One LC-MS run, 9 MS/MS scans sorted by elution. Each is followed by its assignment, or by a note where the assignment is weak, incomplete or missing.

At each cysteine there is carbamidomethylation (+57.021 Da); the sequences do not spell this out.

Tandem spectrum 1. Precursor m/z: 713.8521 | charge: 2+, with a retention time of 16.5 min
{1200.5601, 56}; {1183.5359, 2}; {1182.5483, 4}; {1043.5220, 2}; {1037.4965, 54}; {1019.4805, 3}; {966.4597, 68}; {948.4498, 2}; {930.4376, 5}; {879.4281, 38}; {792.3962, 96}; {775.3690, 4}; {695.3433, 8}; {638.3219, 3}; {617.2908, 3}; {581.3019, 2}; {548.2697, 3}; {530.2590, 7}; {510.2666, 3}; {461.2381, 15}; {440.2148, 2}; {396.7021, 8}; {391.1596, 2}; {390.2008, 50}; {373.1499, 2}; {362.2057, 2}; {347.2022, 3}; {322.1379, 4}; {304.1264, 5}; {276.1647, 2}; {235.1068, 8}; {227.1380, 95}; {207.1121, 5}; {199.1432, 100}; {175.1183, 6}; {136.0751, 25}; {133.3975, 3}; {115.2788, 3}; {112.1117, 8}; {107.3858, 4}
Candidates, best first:
1. [+26.0157]-SLYASSPGGAYATR	75%
Peak identities: 136.08 Y immonium, 175.12 y1, 199.14 a2, 207.11 internal-YA-CO, 227.14 b2, 235.11 internal-YA, 276.16 y2, 304.13 internal-YAS-H2O, 322.14 internal-YAS, 347.20 y3, 362.21 a3, 390.20 b3, 396.70 y8 2+, 440.21 y9 2+, 461.24 b4, 510.27 y4, 530.26 b5-H2O, 548.27 b5, 581.30 y5, 617.29 b6-H2O, 638.32 y6, 695.34 y7, 775.37 y8-NH3, 792.40 y8, 879.43 y9, 948.45 y10-H2O, 966.46 y10, 1019.48 y11-H2O, 1037.50 y11, 1182.55 y12-H2O, 1183.54 y12-NH3, 1200.56 y12

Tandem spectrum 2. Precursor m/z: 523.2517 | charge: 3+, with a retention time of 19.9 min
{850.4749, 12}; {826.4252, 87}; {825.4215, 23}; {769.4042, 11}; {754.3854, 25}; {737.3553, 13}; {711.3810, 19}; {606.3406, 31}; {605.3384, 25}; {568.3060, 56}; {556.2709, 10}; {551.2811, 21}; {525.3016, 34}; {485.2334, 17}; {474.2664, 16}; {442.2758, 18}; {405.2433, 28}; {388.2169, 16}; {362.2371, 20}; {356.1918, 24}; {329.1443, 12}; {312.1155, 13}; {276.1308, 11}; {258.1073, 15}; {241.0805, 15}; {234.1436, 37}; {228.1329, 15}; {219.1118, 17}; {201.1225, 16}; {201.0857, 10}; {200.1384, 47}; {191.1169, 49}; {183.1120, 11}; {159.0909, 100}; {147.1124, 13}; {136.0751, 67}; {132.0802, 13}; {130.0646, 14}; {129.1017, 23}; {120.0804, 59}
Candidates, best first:
1. NLQEAEEWYK[+43.0058]SK	90%
Peak identities: 129.10 y1-H2O, 136.08 Y immonium, 147.11 y1, 159.09 W immonium, 200.14 a2, 201.09 internal-EA, 228.13 b2, 234.14 y2, 258.11 internal-QE, 329.14 internal-QEA, 356.19 b3, 388.22 y3-NH3, 405.24 y3, 485.23 b4, 551.28 y4-NH3, 556.27 b5, 568.31 y4, 737.36 y5-NH3, 754.39 y5

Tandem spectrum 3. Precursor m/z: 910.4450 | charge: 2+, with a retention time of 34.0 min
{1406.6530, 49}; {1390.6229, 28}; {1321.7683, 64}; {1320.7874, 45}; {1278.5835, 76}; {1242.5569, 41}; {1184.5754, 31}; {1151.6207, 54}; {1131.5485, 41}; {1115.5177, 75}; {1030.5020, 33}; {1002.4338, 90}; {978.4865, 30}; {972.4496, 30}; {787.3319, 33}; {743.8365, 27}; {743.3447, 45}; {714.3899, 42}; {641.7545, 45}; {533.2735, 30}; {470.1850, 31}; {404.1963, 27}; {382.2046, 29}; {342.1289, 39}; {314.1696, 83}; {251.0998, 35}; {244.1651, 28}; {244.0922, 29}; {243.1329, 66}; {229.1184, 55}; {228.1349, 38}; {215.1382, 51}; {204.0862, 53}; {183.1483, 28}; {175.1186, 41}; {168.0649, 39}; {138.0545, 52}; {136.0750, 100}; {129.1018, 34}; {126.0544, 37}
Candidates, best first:
1. ELAVQYLNTYYGCPK selected as M+1	99%
Peak identities: 129.10 y1-H2O, 136.08 Y immonium, 215.14 a2, 243.13 b2, 244.17 y2, 314.17 b3, 404.20 y3, 1002.43 y8, 1115.52 y9, 1278.58 y10, 1406.65 y11

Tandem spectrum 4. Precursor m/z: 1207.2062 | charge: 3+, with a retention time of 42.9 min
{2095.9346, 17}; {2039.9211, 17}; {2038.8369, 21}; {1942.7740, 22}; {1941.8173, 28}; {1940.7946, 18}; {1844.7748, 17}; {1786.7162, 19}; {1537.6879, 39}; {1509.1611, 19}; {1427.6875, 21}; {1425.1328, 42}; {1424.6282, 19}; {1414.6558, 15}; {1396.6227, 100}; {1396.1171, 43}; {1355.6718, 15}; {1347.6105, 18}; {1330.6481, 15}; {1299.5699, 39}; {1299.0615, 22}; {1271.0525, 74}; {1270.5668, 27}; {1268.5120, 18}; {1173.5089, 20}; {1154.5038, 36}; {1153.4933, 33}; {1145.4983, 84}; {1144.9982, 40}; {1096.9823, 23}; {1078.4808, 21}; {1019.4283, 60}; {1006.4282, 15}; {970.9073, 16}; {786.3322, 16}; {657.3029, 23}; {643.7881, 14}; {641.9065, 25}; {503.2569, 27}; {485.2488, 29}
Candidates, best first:
1. GSQGSQGPAGPPGPPGPPGPPGPSGGGYDFGYEGDFYR selected as M+2	90%
Peak identities: 485.25 y3, 503.26 internal-PPGPPG, 657.30 y5, 786.33 y6, 970.91 y18 2+, 1006.43 y8, 1019.43 y19 2+, 1078.48 b13, 1145.00 y22 2+, 1145.50 y22 2+ 13C, 1153.49 y9, 1154.50 y9 13C, 1173.51 y23 2+, 1268.51 y10, 1270.57 y25 2+, 1299.06 y26 2+, 1299.57 y26 2+ 13C, 1347.61 y27 2+, 1396.12 y28 2+, 1396.62 y28 2+ 13C, 1424.63 y29 2+, 1425.13 y29 2+ 13C, 1786.72 y16, 1940.79 y18

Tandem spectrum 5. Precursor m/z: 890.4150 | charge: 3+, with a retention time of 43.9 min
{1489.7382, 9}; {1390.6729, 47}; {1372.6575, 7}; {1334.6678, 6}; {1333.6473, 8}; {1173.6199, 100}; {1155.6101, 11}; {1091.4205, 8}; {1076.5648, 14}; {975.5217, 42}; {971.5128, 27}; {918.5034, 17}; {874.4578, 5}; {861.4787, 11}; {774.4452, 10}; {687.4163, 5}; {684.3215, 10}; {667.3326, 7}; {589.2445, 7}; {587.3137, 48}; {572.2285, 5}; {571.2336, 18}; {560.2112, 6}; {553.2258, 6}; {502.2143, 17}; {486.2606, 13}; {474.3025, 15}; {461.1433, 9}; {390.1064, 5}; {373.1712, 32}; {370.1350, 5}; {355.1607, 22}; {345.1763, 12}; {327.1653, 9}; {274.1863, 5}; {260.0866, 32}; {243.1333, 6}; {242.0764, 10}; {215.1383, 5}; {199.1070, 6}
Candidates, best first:
1. LTEEPLMCAYCVTEPGAGSDVAGIK selected as M+1	60%
Peak identities: 215.14 b2, 486.26 y11 2+, 874.46 y10, 971.51 y11

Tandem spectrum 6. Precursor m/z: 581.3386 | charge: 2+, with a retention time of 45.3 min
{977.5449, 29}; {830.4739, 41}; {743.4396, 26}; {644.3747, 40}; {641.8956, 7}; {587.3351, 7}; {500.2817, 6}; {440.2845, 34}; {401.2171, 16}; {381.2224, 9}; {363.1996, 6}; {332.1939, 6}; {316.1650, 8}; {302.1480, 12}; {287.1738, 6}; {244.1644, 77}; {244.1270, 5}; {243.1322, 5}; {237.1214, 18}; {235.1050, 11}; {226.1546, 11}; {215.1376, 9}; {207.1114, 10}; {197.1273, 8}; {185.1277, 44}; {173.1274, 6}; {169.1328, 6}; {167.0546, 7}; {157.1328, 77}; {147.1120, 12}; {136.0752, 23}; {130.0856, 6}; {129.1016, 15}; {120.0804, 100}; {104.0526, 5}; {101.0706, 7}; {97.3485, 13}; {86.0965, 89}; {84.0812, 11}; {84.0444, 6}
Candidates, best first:
1. ALFSVGFPVPK	99%
Peak identities: 84.08 K-NH3 immonium, 86.10 L/I immonium, 120.08 F immonium, 129.10 y1-H2O, 130.09 y1-NH3, 147.11 y1, 157.13 a2, 169.13 internal-PV-CO, 185.13 b2, 197.13 internal-PV, 207.11 internal-FS-CO, 226.15 y2-H2O, 235.11 internal-FS, 244.13 internal-SVG, 244.16 y2, 302.15 internal-GFP, 332.19 b3, 401.22 b4-H2O, 440.28 y4, 500.28 b5-H2O, 644.37 y6, 743.44 y7, 830.47 y8, 977.54 y9

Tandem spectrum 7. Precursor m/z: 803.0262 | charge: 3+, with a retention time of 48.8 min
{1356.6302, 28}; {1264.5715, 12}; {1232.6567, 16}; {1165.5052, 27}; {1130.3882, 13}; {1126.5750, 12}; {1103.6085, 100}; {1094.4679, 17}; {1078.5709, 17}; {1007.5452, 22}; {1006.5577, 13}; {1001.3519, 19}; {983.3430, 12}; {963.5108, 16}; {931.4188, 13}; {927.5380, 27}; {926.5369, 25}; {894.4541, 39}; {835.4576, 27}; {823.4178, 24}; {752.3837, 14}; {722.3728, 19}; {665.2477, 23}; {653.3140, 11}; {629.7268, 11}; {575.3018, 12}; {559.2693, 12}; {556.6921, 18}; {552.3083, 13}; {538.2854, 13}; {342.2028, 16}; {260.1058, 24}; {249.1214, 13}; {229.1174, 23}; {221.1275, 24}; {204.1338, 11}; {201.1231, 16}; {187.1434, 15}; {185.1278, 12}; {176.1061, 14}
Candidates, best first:
1. EPACDDPDTEQAALAAVDYIN[+0.9840]K	85%
Peak identities: 538.29 y4, 575.30 y11 2+, 653.31 y5, 752.38 y6, 823.42 y7, 894.45 y8, 983.34 b9-H2O, 1001.35 b9, 1007.55 y9, 1078.57 y10, 1130.39 b10

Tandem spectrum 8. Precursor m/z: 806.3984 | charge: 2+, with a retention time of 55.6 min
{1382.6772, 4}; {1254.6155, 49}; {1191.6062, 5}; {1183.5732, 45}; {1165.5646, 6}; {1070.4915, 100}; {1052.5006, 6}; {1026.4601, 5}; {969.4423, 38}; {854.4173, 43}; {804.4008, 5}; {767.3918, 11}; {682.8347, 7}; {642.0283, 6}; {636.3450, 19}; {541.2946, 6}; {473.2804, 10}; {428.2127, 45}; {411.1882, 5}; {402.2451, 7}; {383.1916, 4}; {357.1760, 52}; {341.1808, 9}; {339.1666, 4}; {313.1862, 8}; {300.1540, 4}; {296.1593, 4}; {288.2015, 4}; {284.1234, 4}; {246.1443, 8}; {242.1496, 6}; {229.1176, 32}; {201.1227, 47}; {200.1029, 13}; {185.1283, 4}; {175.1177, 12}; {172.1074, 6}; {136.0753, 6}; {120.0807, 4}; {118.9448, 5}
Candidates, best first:
1. DLQALTDSMYANLR selected as M+1	99%
Peak identities: 136.08 Y immonium, 172.11 internal-QA-CO, 175.12 y1, 185.13 internal-AL, 200.10 internal-QA, 201.12 a2, 229.12 b2, 242.15 internal-LQ, 288.20 y2, 313.19 internal-LQA, 339.17 b3-H2O, 357.18 b3, 402.25 y3, 411.19 b4-NH3, 428.21 b4, 473.28 y4, 541.29 b5, 636.35 y5, 682.83 y12-H2O 2+, 767.39 y6, 854.42 y7, 969.44 y8, 1070.49 y9, 1165.56 y10-H2O, 1183.57 y10, 1254.62 y11, 1382.68 y12

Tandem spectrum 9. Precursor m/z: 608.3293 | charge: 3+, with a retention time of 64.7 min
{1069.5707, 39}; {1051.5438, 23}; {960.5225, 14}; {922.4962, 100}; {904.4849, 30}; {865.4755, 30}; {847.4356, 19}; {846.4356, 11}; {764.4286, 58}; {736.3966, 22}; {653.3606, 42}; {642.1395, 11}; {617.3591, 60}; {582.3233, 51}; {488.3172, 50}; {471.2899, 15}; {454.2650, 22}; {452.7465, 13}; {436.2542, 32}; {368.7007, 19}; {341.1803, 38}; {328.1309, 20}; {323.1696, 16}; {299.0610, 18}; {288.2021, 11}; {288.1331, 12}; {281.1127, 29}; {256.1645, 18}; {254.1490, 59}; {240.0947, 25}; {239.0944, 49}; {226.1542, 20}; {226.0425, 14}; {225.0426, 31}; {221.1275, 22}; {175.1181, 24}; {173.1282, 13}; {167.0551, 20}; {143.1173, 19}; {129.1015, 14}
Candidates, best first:
1. [+26.0157]-VQSLQATFGTFESILR	90%
Peak identities: 175.12 y1, 226.15 a2, 254.15 b2, 288.20 y2, 323.17 b3-H2O, 341.18 b3, 436.25 b4-H2O, 452.75 y8-H2O 2+, 454.27 b4, 471.29 y4-NH3, 488.32 y4, 582.32 b5, 617.36 y5, 653.36 b6, 736.40 b7-H2O, 764.43 y6, 865.48 y7, 904.48 y8-H2O, 922.50 y8, 1069.57 y9

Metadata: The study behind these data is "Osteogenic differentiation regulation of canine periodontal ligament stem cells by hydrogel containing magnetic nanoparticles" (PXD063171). Organism(s): Canis lupus lupus. Recorded for this sample: material: periodontal ligament stem cells. Digestion: trypsin. The instrument was Q Exactive.